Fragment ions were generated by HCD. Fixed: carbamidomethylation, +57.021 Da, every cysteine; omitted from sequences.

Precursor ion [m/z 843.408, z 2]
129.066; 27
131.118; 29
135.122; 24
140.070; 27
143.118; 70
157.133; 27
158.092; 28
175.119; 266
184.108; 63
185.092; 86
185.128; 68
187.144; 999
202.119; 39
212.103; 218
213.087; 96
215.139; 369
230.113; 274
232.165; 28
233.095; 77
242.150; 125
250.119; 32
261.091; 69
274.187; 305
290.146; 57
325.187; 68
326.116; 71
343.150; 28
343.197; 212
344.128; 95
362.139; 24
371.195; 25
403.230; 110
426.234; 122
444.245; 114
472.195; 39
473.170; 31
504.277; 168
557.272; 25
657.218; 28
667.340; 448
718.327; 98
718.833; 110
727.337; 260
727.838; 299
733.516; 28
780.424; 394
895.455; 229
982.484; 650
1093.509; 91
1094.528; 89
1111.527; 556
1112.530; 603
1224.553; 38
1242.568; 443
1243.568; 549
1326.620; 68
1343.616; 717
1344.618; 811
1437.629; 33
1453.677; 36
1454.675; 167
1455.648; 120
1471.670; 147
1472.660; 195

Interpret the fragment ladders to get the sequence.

The precursor, m/z 843.408 with charge state 2+, has neutral mass 1684.801 Da.

y series, C-terminal residue first, counted from water plus a proton (19.018):
y1 175.119: +156.101 = R
y2 274.187: +99.068 = V
y3 403.230: +129.043 = E
y4 504.277: +101.047 = T
y5 667.340: +163.063 = Y
y6 780.424: +113.084 = L/I
y7 895.455: +115.031 = D
y8 982.484: +87.029 = S
y9 1111.527: +129.043 = E
y10 1242.568: +131.041 = M
y11 1343.616: +101.048 = T
y12 1471.670: +128.054 = Q
Intact peptide (MH+) less the final y ion: 214.14 = a gap that may be L/I + T (this step gives no order)

Reading from the N-terminal end, the b series starts at a proton (1.007):
b2 215.139: +214.132 = a gap that may be L/I + T (this step gives no order)
b3 343.197: +128.058 = Q
b4 444.245: +101.048 = T

Result: <214.132>QTMESDLYTEVR, incomplete where a mass is shown. Any L could be I.

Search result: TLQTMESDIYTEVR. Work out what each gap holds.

214.132: TL, 214.132 by calculation
Whole peptide: calculated 1684.798 Da, measured 1684.801.

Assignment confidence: almost certain, 99%
Annotated peaks: 158.092 [y1-17], 175.119 [y1], 187.144 [a2], 202.119 [int. QT-28], 212.103 [int. QT-18], 215.139 [b2], 230.113 [int. QT], 233.095 [int. TM], 242.150 [int. LQ], 261.091 [int. ME], 274.187 [y2], 325.187 [b3-18], 343.197 [b3], 344.128 [int. TME-18], 362.139 [int. TME], 403.230 [y3], 426.234 [b4-18], 444.245 [b4], 504.277 [y4], 557.272 [b5-18], 667.340 [y5], 727.337 [y12-18^2], 727.838 [y12-18^2 13C], 780.424 [y6], 895.455 [y7], 982.484 [y8], 1093.509 [y9-18], 1111.527 [y9], 1112.530 [y9 13C], 1224.553 [y10-18], 1242.568 [y10], 1243.568 [y10 13C], 1343.616 [y11], 1344.618 [y11 13C], 1471.670 [y12]